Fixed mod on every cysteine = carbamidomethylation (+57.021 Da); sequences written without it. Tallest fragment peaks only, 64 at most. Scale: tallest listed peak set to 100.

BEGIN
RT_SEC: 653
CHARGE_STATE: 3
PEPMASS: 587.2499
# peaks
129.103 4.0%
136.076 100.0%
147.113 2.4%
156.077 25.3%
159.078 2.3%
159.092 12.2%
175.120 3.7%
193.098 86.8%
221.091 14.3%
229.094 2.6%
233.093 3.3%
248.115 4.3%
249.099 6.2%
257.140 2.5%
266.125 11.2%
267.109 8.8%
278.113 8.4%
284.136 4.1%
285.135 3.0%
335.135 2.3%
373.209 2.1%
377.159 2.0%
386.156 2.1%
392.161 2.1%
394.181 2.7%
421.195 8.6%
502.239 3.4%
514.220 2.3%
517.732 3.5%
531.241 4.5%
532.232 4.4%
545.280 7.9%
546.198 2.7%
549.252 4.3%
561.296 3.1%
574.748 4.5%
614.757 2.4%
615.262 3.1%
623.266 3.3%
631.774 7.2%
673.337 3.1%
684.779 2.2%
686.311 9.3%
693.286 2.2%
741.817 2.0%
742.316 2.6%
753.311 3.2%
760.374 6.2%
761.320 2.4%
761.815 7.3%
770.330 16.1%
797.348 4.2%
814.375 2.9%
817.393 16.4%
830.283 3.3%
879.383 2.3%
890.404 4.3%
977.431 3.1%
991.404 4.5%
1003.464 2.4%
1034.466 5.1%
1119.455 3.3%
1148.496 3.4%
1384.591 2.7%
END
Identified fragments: 136.076 = Y immonium | 156.077 = y1 | 193.098 = a2 | 221.091 = b2 | 229.094 = int(NN) | 266.125 = y2-H2O | 267.109 = y2-NH3 | 278.113 = b3 | 284.136 = y2 | 335.135 = b4 | 394.181 = int(QHQ) | 421.195 = y3 | 517.732 = y8²⁺ | 531.241 = y4-H2O | 532.232 = y4-NH3 | 549.252 = y4 | 574.748 = y9²⁺ | 623.266 = y10-NH3²⁺ | 631.774 = y10²⁺ | 686.311 = y5 | 741.817 = y12²⁺ | 742.316 = y12²⁺ M+1 | 761.815 = y13-NH3²⁺ | 770.330 = y13²⁺ | 797.348 = y6-NH3 | 814.375 = y6 | 977.431 = y7 | 1034.466 = y8 | 1148.496 = y9
Interpretation: GYGGYNNGYQHQHQH
Confidence: 0.99
Chemical formula: C76H98N26O24
Calculated mass: 1758.7247 Da
Backbone bonds with an ion: 13 of 14
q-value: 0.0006
Specificity: one end was not made by the enzyme
Order not shown by the fragments: G1-Y2

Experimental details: Cleaved with trypsin. Fragmentation used: HCD.